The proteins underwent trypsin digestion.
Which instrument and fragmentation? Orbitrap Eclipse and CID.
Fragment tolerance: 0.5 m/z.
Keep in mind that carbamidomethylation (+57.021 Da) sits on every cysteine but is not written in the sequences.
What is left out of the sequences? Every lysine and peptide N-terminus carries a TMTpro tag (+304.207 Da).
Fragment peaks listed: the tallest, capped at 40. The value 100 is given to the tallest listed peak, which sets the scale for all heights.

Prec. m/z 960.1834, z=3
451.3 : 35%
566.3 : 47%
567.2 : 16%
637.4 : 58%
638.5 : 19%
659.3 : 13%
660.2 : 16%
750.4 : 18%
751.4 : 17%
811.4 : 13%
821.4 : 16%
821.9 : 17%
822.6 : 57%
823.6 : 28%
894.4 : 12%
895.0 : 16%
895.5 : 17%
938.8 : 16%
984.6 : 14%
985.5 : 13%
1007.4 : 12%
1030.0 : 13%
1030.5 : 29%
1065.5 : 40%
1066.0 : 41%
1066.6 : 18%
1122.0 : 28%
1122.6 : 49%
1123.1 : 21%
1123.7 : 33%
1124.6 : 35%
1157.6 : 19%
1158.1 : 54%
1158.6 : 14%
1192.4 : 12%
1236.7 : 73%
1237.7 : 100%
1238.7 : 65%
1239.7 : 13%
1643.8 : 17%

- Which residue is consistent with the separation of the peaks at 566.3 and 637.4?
  The interval measures 71.1 and matches alanine (A), residue mass 71.0.

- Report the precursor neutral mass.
  A neutral mass of 2877.528 Da follows from (m/z − 1.00728) × 3.

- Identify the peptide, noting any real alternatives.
  QLLYGLMLPSGCDAAYALADK
Match probability: 0.99

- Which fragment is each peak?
  y1 (451.3); y2 (566.3); y3 (637.4); y4 (750.4); y5 (821.4); y6 (984.6); y13(2+) (821.9); b4 (822.6); b8 (1236.7); b16(2+) (1030.0); b17(2+) (1065.5); b18(2+) (1122.0); b19(2+) (1157.6); y19-H2O(2+) (1158.1); y2 M+1 (567.2); y3 M+1 (638.5); b4 M+1 (823.6)